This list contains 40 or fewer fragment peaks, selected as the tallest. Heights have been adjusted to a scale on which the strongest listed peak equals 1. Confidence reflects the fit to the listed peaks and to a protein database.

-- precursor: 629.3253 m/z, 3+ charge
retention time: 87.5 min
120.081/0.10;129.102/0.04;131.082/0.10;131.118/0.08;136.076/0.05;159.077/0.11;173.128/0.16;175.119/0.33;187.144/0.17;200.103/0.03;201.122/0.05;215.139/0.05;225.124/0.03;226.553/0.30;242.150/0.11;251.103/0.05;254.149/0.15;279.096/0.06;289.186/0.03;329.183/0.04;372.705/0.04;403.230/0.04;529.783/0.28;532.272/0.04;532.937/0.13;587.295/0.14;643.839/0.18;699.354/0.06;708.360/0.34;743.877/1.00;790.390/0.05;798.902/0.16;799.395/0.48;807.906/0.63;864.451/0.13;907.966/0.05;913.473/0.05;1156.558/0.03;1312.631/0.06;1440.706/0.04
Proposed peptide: ASIQAELDQLREEIDR
Probability: 99%
Mods: none | Elemental formula: C78H132N24O30 | Calculated monoisotopic mass: 1884.9541 Da | Mass error: -0.0 ppm | Share of listed intensity explained: 68% | Cleavages seen: 11 of 15 | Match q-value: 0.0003 | Source protein: Flagellin (Ferpe_1852, H9UEF9) | Residues: 108-123 | Measured neutral mass: 1884.954 Da
Ion assignments:
a(2): 131.082
b(2): 159.077
int. SI-CO: 173.128
y(1): 175.119
int. QA: 200.103
int. SI: 201.122
int. IQ: 242.150
b(3)-H2O: 254.149
int. SIQ: 329.183
y(3): 403.230
y(8) 2+: 529.783
y(4): 532.272
y(9) 2+: 587.295
y(10) 2+: 643.839
y(11)-H2O 2+: 699.354
y(11) 2+: 708.360
y(12) 2+: 743.877
y(13) 2+: 807.906
y(14) 2+: 864.451
y(15) 2+: 907.966
y(7)-NH3: 913.473
y(9)-NH3: 1156.558

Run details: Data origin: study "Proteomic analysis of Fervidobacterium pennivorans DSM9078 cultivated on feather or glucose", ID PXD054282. Sample from Fervidobacterium pennivorans DSM 9078. Experimental condition: strain: DSM 9078; genome: CP003260. The proteins underwent trypsin digestion. Source instrument: Orbitrap Exploris 480.